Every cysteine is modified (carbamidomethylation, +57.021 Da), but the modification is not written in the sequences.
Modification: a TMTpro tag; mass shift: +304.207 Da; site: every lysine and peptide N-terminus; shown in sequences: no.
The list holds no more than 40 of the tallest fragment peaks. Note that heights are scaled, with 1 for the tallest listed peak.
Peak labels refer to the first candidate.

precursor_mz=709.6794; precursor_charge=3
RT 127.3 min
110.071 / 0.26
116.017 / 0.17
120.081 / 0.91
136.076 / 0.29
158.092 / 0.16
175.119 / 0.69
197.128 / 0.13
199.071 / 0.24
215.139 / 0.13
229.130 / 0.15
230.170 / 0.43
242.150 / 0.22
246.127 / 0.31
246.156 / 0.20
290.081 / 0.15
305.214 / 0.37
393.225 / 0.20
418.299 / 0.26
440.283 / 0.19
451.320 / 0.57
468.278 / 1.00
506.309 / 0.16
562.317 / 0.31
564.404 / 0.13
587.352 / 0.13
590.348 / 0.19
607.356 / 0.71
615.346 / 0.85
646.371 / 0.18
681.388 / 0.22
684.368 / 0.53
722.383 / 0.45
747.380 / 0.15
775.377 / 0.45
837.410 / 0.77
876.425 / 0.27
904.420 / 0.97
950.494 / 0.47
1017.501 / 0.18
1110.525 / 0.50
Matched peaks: y_1 at 175.119, y_2 at 246.156, y_3 at 393.225, y_4 at 506.309, y_5 at 607.356, y_6 at 722.383, y_7 at 837.410, y_8 at 950.494, y_9 at 1110.525, b_1 at 468.278, b_2 at 615.346, b_3 at 775.377, b_4 at 904.420, b_5 at 1017.501, y_1-17 at 158.092, y_2-17 at 229.130, a_1 at 440.283, a_2 at 587.352, a_3 at 747.380, a_4 at 876.425, TL-18 internal at 197.128, TL internal at 215.139, CE internal at 290.081, imm F at 120.081, imm Y at 136.076, intact tag at 305.214
Candidate: YFCELCLDDTLFAR
Confidence: secure
Chemical formula: C89[13C]7H144N20[15N]2O28S2; Monoisotopic mass: 2126.0137 Da; Organism: Homo sapiens

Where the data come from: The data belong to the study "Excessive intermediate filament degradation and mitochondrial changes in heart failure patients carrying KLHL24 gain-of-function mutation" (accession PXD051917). organism=Homo sapiens. The proteins were cleaved with trypsin. The instrument was Orbitrap Exploris 480, and the fragmentation method was HCD.